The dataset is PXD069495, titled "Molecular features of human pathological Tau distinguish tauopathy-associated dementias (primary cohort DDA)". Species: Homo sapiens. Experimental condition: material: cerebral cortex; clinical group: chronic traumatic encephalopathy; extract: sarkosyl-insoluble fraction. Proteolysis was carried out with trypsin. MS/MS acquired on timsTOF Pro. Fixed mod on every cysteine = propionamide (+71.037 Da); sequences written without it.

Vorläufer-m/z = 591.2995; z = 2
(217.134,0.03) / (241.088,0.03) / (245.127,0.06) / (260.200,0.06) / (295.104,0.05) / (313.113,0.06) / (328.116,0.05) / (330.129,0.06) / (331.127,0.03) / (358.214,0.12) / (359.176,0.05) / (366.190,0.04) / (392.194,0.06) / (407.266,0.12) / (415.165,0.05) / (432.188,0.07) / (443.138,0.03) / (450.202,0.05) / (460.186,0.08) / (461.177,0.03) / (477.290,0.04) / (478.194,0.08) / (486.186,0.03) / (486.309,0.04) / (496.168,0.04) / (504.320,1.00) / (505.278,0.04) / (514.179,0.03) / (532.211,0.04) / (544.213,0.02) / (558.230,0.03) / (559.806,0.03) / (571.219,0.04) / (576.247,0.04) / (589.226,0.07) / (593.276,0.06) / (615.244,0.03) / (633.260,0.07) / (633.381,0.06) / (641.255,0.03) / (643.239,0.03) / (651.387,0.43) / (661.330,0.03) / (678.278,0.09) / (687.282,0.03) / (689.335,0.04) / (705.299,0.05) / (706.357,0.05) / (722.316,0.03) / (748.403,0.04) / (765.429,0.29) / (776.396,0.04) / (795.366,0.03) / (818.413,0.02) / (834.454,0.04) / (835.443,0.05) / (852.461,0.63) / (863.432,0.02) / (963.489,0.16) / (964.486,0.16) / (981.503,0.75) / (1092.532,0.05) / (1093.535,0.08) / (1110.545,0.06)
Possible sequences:
  AEESNFPFIK | secure, 99%
Molecular formula: C55H80N12O17
Intensity explained: 74%
Bonds covered: 8 of 9
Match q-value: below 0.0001
From protein: Vesicle-fusing ATPase (NSF, P46459)
Residues: 557-566
Protein's organism: Homo sapiens
Stretches of unproven order: I9-K10
Ion assignments:
- y2, 260.200
- y3, 407.266
- y4, 504.320
- y5, 651.387
- y6, 765.429
- y7, 852.461
- y8, 981.503
- y9, 1110.545
- b3, 330.129
- b6, 678.278
- y4-H2O, 486.309
- y6-NH3, 748.403
- y7-H2O, 834.454
- y7-NH3, 835.443
- y8-H2O, 963.489
- y8-NH3, 964.486
- y9-H2O, 1092.532
- b5-NH3, 514.179
- internal-FP-CO, 217.134
- internal-FP, 245.127
- internal-ESN-H2O, 313.113
- internal-ESN, 331.127
- internal-PFI, 358.214
- internal-FPF, 392.194
- internal-ESNF, 478.194
- internal-FPFI, 505.278